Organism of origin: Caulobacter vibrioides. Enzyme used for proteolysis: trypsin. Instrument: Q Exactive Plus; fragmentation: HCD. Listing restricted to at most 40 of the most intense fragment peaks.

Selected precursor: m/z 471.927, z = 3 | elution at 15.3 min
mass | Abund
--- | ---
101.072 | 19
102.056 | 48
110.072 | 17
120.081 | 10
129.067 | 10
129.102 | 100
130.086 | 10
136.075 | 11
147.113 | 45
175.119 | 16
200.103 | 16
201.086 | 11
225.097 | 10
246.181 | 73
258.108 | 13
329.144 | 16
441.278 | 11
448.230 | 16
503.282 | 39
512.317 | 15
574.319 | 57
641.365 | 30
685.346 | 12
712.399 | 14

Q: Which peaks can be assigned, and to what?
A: 147.113 = y1 +K, 246.181 = y2 +V, 503.282 = y5 +AAD, 574.319 = y6 +A, 441.278 = b4, 512.317 = b5 +A, 641.365 = b6 +E, 712.399 = b7 +A, 129.102 = y1-18, 130.086 = y1-17, 685.346 = y7-17, 200.103 = internal AQ, 201.086 = internal AE, 258.108 = internal AAD, 329.144 = internal QAE, 101.072 = Imm-Q, 102.056 = Imm-E

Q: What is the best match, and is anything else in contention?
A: KIAQAEAQAAADVK (confident, 99%)